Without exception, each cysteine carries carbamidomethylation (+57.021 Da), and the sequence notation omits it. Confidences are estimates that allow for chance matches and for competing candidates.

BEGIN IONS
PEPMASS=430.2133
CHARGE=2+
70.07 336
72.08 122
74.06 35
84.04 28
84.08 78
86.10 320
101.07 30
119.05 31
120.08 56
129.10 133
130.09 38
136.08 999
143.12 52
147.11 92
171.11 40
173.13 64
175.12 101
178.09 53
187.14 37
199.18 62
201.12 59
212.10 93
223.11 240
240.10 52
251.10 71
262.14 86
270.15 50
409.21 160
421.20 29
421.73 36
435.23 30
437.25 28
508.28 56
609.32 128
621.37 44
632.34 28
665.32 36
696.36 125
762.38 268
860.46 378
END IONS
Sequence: YSLSDFK, 0.80; else other, 0.20
Observed mass: 858.412 Da
Interpreted peaks: {"84.08": "K-NH3 immonium", "86.10": "L/I immonium", "120.08": "F immonium", "129.10": "y1-H2O", "130.09": "y1-NH3", "136.08": "Y immonium", "147.11": "y1", "173.13": "int SL-CO", "201.12": "int SL", "223.11": "a2", "251.10": "b2", "409.21": "y3", "609.32": "y5", "696.36": "y6"}

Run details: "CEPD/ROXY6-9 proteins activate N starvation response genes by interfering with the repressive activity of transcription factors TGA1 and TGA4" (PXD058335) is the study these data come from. The sample material stems from Arabidopsis thaliana. Recorded for this sample: strain: Col-0; material: root; treatment: biotin 150 µM, 1 h; extract: streptavidin pull-down of biotinylated proteins. For digestion, trypsin was used. Source instrument: Q Exactive HF. Multiply charged fragments may be listed at their singly charged m/z, since the data were charge-deconvoluted.